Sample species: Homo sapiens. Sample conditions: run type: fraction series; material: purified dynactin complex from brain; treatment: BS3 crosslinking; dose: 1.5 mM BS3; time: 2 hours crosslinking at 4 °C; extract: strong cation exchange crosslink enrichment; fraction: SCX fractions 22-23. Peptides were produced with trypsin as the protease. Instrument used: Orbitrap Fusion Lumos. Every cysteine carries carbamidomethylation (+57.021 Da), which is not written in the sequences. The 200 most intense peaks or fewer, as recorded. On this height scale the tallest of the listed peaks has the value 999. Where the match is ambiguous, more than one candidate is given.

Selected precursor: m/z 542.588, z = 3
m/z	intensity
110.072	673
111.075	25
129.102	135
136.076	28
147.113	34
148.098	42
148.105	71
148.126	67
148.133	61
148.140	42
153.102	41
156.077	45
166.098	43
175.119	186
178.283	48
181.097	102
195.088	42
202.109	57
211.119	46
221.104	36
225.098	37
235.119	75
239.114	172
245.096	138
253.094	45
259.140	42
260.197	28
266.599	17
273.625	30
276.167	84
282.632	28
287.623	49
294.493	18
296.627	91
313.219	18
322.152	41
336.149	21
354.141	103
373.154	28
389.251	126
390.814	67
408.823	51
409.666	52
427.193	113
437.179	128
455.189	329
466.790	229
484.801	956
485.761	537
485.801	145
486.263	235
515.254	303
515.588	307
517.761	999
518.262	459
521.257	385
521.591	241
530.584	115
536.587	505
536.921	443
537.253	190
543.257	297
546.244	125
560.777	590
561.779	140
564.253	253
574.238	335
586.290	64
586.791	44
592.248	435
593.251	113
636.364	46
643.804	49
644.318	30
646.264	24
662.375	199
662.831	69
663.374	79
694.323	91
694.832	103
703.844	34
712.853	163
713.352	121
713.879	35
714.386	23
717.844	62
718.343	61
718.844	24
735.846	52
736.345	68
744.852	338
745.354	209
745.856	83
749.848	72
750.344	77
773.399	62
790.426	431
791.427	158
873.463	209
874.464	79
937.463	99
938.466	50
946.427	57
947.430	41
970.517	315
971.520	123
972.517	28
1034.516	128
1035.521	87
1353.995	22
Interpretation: HTTDHPM[Oxidation]QCILTR
Estimated probability: 99%
Other candidates: none
Share of listed intensity explained: 67% | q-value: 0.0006 | Order taken from the database: Q8-I10
Ion assignments: 175.119 is y1 | 276.167 is y2 | 389.251 is y3 | 790.426 is y6 | 937.463 is y7 | 1034.516 is y8 | 517.761 is y8^2 | 586.290 is y9^2 | 643.804 is y10^2 | 694.323 is y11^2 | 744.852 is y12^2 | 239.114 is b2 | 455.189 is b4 | 592.248 is b5 | 296.627 is b5^2 | 259.140 is y2-NH3 | 773.399 is y6-NH3 | 873.463 is y7-CH4SO | 970.517 is y8-CH4SO | 485.761 is y8-CH4SO^2 | 712.853 is y12-CH4SO^2 | 735.846 is y12-H2O^2 | 736.345 is y12-NH3^2 | 221.104 is b2-H2O | 322.152 is b3-H2O | 437.179 is b4-H2O | 574.238 is b5-H2O | 287.623 is b5-H2O^2 | 336.149 is b6-H2O^2 | 409.666 is b7-H2O^2 | 211.119 is a2 | 427.193 is a4 | 564.253 is a5 | 521.257 is prec-CH4SO^3 | 536.587 is prec-H2O^3 | 225.098 is int. DH-CO | 235.119 is int. HP | 245.096 is int. PM[Oxidation] | 253.094 is int. DH | 354.141 is int. TDH | 373.154 is int. PM[Oxidation]Q | 110.072 is immonium H | 111.075 is immonium H iso1 | 486.263 is y8-CH4SO^2 iso1 | 518.262 is y8^2 iso1 | 521.591 is prec-CH4SO^3 iso1 | 536.921 is prec-H2O^3 iso1 | 537.253 is prec-H2O^3 iso2 | 586.791 is y9^2 iso1 | 593.251 is b5 iso1 | 713.352 is y12-CH4SO^2 iso1 | 745.354 is y12^2 iso1 | 745.856 is y12^2 iso2 | 791.427 is y6 iso1 | 874.464 is y7-CH4SO iso1 | 938.466 is y7 iso1 | 971.520 is y8-CH4SO iso1 | 972.517 is y8-CH4SO iso2 | 1035.521 is y8 iso1